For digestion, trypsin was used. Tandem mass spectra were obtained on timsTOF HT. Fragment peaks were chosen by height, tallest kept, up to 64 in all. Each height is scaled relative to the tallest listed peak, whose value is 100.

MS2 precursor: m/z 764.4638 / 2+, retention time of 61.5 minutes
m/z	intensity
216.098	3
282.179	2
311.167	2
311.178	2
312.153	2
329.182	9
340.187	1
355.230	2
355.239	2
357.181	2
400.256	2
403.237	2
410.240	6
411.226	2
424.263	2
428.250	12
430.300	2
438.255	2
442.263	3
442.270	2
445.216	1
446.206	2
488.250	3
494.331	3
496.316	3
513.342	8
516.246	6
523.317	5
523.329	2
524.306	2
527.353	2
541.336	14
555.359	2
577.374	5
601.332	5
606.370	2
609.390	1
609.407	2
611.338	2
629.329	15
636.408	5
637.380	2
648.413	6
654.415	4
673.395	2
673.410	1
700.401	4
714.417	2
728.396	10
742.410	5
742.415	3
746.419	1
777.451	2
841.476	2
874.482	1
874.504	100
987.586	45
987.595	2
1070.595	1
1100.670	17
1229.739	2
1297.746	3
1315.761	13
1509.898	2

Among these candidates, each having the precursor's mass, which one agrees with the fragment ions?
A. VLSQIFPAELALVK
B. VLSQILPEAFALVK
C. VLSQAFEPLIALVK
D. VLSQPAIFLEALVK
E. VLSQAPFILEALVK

B fits best.

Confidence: 0.99
Peak annotations:
m/z 430.300: y4
m/z 577.374: y5 +F
m/z 648.413: y6 +A
m/z 777.451: y7 +E
m/z 874.504: y8 +P
m/z 987.586: y9 +L
m/z 1100.670: y10 +I
m/z 1315.761: y12 +SQ
m/z 428.250: b4
m/z 541.336: b5 +I
m/z 654.415: b6 +L
m/z 1297.746: y12-H2O
m/z 282.179: b3-H2O
m/z 410.240: b4-H2O
m/z 411.226: b4-NH3
m/z 523.329: b5-H2O
m/z 524.306: b5-NH3
m/z 636.408: b6-H2O
m/z 400.256: a4
m/z 513.342: a5
m/z 216.098: internal SQ
m/z 329.182: internal LSQ
m/z 340.187: internal LPE
m/z 442.263: internal LSQI
m/z 516.246: internal PEAFA
m/z 629.329: internal PEAFAL